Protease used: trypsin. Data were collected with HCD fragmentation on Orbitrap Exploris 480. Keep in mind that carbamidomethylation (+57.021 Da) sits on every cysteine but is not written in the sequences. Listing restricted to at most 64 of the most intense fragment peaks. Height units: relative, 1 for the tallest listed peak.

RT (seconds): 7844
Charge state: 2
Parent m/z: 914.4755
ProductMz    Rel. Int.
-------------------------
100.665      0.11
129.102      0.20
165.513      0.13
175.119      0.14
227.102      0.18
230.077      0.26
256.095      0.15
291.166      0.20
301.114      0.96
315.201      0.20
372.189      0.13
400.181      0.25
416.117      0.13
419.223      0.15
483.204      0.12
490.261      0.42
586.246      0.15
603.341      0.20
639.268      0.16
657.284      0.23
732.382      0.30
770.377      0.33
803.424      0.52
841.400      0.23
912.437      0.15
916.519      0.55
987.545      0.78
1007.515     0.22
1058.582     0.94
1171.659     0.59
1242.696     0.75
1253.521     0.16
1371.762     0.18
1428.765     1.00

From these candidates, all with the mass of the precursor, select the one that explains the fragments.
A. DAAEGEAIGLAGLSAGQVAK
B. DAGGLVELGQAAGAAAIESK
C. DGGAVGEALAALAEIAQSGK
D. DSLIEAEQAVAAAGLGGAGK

Candidate C: DGGAVGEALAALAEIAQSGK. Matching the b and y ions to the spectrum gives 0 for A, 1 for B, 21 for C and 0 for D.

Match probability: 0.99
Marked peaks: 291.166 (y3+), 419.223 (y4+), 490.261 (y5+), 603.341 (y6+), 732.382 (y7+), 803.424 (y8+), 916.519 (y9+), 987.545 (y10+), 1058.582 (y11+), 1171.659 (y12+), 1242.696 (y13+), 1371.762 (y14+), 1428.765 (y15+), 230.077 (b3+), 301.114 (b4+), 400.181 (b5+), 586.246 (b7+), 657.284 (b8+), 770.377 (b9+), 841.400 (b10+), 912.437 (b11+), 129.102 (y1-H2O+), 639.268 (b8-H2O+), 1007.515 (b12-H2O+), 372.189 (a5+)